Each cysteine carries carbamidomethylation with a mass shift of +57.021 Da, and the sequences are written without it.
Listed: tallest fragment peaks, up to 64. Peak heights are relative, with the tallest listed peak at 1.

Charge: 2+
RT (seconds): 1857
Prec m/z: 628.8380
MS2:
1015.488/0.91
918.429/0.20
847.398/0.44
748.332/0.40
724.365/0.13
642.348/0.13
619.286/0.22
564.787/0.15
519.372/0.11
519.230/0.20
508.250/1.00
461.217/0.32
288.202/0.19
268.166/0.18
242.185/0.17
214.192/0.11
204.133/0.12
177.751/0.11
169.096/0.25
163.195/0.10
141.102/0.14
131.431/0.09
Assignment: KLPAVEGTPCGK
Assignment confidence: secure
Modified residues: only the fixed ones | Molecular formula: C54H93N15O17S | Calculated monoisotopic mass: 1255.6595 Da | Mass error: +1.6 ppm | Bond coverage: 8 of 11 | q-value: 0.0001 | Organism: Mus musculus | Neutral mass: 1255.661 Da
Fragment annotation: y(2) +GK (204.133) | y(4) +PC (461.217) | y(6) +GT (619.286) | y(7) +E (748.332) | y(8) +V (847.398) | y(9) +A (918.429) | y(10) +P (1015.488) | y(10)++ (508.250) | y(11)++ +L (564.787) | b(2) +KL (242.185) | a(2) (214.192) | internal PA-CO (141.102) | internal PA (169.096) | internal PAV (268.166)

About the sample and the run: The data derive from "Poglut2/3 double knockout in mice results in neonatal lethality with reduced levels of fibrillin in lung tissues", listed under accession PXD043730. The analysed material came from Mus musculus. The digesting enzyme was trypsin. Fragmentation was carried out by HCD, with Q Exactive as the instrument.